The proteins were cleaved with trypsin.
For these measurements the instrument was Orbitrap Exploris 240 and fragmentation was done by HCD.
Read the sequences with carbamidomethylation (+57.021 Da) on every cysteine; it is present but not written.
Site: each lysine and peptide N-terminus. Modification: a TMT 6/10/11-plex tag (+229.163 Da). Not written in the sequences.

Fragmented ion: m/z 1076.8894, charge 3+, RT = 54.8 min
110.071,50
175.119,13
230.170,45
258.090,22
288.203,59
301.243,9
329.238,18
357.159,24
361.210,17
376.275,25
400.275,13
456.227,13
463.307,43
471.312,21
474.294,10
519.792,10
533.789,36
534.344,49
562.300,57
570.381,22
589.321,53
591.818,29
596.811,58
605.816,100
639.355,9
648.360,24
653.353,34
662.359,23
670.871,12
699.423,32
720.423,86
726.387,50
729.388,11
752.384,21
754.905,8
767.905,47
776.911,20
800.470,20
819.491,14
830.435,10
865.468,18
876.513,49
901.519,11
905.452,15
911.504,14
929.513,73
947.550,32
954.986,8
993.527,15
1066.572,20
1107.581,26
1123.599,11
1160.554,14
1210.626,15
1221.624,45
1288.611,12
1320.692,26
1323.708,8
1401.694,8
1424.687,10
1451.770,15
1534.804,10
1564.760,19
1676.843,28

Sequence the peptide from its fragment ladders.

Since the precursor at m/z 1076.8894 has charge 3+, its neutral mass is 3227.646 Da.

y series, C-terminal residue first, counted from water plus a proton (19.018):
y1 376.275: +357.257 = K(+229.16)
y2 463.307: +87.032 = S
y3 534.344: +71.037 = A
y4 720.423: +186.079 = W
y5 819.491: +99.068 = V
y6 876.513: +57.022 = G
y7 947.550: +71.037 = A
y8 1107.581: +160.031 = C(+57.02)
y9 1221.624: +114.043 = N
y10 1320.692: +99.068 = V
y? 1676.843: +356.151 = unidentified residues
What is left from the last y ion to MH+: 1551.81 = unidentified residues

Reading from the N-terminal end, the b series starts at a proton (1.007):
b1 329.238: +328.231 = V with the terminal +229.16
b2 400.275: +71.037 = A
b3 471.312: +71.037 = A
b4 570.381: +99.069 = V
b5 699.423: +129.042 = E
b6 800.470: +101.047 = T
b7 929.513: +129.043 = E
b8 1066.572: +137.059 = H
b9 1123.599: +57.027 = G
b10 1210.626: +87.027 = S
b11 1323.708: +113.082 = L/I
b12 1451.770: +128.062 = Q

Joining the ladders at b 1451.770 and y 1676.843: 101.05 = T

Sequence with mass gaps: VAAVETEHGSLQT[gap 356.151]VNCAGVWASK. Leu and Ile weigh the same, so both are written L.

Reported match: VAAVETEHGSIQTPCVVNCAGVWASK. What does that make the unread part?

The gap of 356.151 is PC[+57.0215]V, calculated 356.152.
Its calculated mass is 3227.647 Da, and the precursor gives 3227.646.

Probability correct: 0.99
Interpreted peaks:
| m/z | ion |
|---|---|
| 605.82 | b10²⁺ |
| 720.42 | y4 |
| 929.51 | b7 |
| 596.81 | b10-H2O²⁺ |
| 562.30 | b9²⁺ |
| 110.07 | Imm-H |
| 726.39 | b12²⁺ |
| 876.51 | y6 |
| 534.34 | y3 |
| 767.91 | b13-H2O²⁺ |
| 230.17 | whole tag |
| 1221.62 | y9 |
| 463.31 | y2 |
| 533.79 | b8²⁺ |
| 653.35 | b11-H2O²⁺ |
| 699.42 | b5 |
| 947.55 | y7 |
| 1676.84 | y13 |
| 1320.69 | y10 |
| 1107.58 | y8 |
| 376.28 | y1 |
| 357.16 | int(PCV) |
| 662.36 | b11²⁺ |
| 570.38 | b4 |
| 258.09 | int(PC) |
| 471.31 | b3 |
| 800.47 | b6 |
| 776.91 | b13²⁺ |
| 1066.57 | b8 |
| 329.24 | b1 |
| 1451.77 | b12 |
| 1210.63 | b10 |
| 905.45 | b15²⁺ |
| 819.49 | y5 |
| 911.50 | b7-H2O |
| 400.28 | b2 |
| 456.23 | int(PCVV) |
| 901.52 | a7 |
| 1123.60 | b9 |
| 1534.80 | b13-H2O |
| 301.24 | a1 |
| 1323.71 | b11 |
| 954.99 | b16²⁺ |